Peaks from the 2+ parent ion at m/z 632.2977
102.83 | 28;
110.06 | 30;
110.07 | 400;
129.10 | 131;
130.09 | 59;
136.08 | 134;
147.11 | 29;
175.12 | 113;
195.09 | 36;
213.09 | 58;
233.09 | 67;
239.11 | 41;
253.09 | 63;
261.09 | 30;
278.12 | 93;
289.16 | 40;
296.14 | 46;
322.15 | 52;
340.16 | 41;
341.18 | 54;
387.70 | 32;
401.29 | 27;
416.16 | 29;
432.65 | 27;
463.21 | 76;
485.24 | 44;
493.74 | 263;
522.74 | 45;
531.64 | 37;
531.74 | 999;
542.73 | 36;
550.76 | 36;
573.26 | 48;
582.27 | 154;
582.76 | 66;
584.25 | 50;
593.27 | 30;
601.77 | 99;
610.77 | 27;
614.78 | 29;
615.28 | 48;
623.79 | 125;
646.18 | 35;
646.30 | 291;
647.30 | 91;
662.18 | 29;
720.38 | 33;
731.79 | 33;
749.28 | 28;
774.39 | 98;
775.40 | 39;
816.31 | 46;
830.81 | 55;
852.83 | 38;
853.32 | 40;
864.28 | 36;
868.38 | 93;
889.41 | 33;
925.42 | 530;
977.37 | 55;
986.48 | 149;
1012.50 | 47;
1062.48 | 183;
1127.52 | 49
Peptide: YNPDKPMENR (confidence 0.99)
Molecular formula: C53H82N16O18S; Theoretical neutral mass: 1262.5714 Da; Error: +7.5 ppm; Intensity explained: 25%; Bonds covered: 7 of 9; Protein: Dissimilatory-type sulfite reductase subunit beta (dsrB, A0A4P6HUH6)
Fragment ions: 136.08 (Y immonium); 175.12 (y(1)); 261.09 (b(2)-17); 278.12 (b(2)); 289.16 (y(2)); 341.18 (internal PDK); 387.70 (y(6)(2+)); 493.74 (y(8)(2+)); 550.76 (y(9)(2+)); 623.79 (p-17(2+)); 646.30 (y(5)); 774.39 (y(6)); 889.41 (y(7)); 986.48 (y(8))

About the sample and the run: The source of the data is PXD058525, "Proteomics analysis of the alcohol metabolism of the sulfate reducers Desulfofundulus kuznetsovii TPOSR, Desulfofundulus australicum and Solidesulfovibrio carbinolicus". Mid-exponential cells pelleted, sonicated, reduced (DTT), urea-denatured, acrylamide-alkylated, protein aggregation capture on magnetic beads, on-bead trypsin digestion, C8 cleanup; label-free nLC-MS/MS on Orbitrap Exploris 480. enzyme=trypsin. The peptide ions were fragmented by HCD; the mass spectrometer was Orbitrap Exploris 480.